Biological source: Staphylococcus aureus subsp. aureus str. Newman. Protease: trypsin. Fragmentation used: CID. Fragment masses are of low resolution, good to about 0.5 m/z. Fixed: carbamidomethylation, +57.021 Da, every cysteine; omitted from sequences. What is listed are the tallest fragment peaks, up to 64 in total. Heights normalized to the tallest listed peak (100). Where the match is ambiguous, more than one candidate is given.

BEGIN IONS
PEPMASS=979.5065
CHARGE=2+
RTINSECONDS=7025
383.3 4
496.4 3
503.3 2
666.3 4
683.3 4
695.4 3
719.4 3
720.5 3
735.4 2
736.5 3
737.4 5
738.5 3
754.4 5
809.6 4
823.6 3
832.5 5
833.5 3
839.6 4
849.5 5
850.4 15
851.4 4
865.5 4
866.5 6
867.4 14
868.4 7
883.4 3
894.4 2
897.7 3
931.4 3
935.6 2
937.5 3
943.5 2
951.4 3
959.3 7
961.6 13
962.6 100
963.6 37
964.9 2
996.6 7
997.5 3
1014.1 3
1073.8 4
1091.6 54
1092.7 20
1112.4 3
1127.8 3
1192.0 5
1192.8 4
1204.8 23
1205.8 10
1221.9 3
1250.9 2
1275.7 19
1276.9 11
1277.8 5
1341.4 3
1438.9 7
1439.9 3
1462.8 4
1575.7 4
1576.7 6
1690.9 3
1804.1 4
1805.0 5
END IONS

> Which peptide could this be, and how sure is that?
FNEEYALEPQQLIDIK[+8.0142]
Certainty: very high

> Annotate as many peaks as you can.
383.3 (y3), 496.4 (y4), 865.5 (y7), 962.6 (y8), 1091.6 (y9), 1204.8 (y10), 1275.7 (y11), 1438.9 (y12), 683.3 (b5), 754.4 (b6), 867.4 (b7), 996.6 (b8), 1462.8 (b12), 1575.7 (b13), 1690.9 (b14), 1804.1 (b15), 1073.8 (y9-H2O), 503.3 (b4-NH3), 666.3 (b5-NH3), 736.5 (b6-H2O), 737.4 (b6-NH3), 849.5 (b7-H2O), 850.4 (b7-NH3), 738.5 (b6-NH3+i), 851.4 (b7-NH3+i), 868.4 (b7+i), 963.6 (y8+i), 997.5 (b8+i), 1092.7 (y9+i), 1205.8 (y10+i), 1439.9 (y12+i), 1805.0 (b15+i)

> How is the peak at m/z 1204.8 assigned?
You are looking at y10 at m/z 1204.8, which corresponds to the last 10 residues (LEPQQLIDIK), charge 1+.

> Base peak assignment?
For m/z 962.6, the assignment is y8: the last 8 residues (PQQLIDIK), charge 1+.

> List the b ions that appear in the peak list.
b5, b6, b7, b8, b12, b13, b14 and b15.